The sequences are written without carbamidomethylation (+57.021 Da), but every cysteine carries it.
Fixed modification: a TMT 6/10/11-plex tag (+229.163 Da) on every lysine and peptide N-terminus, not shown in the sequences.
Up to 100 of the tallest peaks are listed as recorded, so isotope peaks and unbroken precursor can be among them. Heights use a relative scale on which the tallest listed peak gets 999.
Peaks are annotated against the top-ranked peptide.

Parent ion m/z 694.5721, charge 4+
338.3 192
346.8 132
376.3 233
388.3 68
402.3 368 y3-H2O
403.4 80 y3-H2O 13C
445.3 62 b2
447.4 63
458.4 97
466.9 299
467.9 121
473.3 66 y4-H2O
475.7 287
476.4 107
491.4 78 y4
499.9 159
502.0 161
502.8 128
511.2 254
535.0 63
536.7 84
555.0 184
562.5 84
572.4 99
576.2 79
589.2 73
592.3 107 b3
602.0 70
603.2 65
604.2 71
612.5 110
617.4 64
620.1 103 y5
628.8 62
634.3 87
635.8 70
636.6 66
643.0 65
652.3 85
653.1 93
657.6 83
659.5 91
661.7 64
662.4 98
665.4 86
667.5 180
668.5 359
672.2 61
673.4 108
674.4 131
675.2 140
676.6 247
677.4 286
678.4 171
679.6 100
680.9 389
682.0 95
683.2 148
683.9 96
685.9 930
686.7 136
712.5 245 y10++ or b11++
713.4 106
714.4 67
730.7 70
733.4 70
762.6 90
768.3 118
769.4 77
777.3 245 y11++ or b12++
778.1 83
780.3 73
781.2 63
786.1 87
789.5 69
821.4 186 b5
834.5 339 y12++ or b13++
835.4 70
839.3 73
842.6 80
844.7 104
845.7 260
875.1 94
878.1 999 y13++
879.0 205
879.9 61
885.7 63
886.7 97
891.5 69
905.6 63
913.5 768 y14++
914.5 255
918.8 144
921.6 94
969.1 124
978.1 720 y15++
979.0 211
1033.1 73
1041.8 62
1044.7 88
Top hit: SQM[Oxidation]TQEASDEAEDMKEAMNR
Est. probability: 0.99
Calculated mass: 2774.2563 Da
Error: +1.1 ppm
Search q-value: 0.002
Source protein: Ankycorbin (RAI14, Q9P0K7)
Taxon: Homo sapiens
Order not shown by the fragments: S1-Q2, T4-Q5, S8-K15, A17-R20

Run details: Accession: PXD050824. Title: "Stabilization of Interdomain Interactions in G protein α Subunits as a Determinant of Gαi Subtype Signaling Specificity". Source species: Homo sapiens. The protease here was trypsin. Precursors were fragmented using CID; instrument: Orbitrap Fusion. MS2 resolution: low (0.5 m/z tolerance).